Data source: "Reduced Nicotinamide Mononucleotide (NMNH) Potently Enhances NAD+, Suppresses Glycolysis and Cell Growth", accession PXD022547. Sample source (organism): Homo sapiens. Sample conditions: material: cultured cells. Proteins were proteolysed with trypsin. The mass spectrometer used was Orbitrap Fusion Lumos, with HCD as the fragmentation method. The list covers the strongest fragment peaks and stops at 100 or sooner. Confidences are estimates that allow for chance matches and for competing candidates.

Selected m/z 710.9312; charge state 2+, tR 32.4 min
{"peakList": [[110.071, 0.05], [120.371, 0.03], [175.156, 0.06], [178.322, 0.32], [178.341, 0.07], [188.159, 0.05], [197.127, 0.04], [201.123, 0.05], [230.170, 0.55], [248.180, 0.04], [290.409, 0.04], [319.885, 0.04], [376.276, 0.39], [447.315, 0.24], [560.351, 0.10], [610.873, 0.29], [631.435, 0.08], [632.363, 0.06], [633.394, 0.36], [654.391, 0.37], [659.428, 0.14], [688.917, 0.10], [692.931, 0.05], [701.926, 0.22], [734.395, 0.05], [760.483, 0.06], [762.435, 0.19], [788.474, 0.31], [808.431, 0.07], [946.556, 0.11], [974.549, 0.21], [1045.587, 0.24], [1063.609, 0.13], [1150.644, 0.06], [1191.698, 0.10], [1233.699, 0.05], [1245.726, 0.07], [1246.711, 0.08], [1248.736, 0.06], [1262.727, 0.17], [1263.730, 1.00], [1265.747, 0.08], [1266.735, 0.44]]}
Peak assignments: 376.276: y1, 447.315: y2, 633.394: y3, 762.435: y4, 560.351: y5 2+, 610.873: y6 2+, 654.391: y7 2+, 201.123: b2, 659.428: b4, 788.474: b5, 974.549: b6, 1045.587: b7, 631.435: a4, 946.556: a6, 701.926: parent-H2O 2+, 230.170: cleaved tag
Best hit: ISTK(tmt)EWAK(tmt)
Chance of being right: 99%
Calculated monoisotopic mass: 1419.8491 Da; Precursor mass error: -0.9 ppm; Backbone bonds with an ion: 7 of 7; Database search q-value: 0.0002; Source protein: SUMO-activating enzyme subunit 2 (UBA2, Q9UBT2); Location: 238-245; Species: Homo sapiens; Neutral mass: 1419.848 Da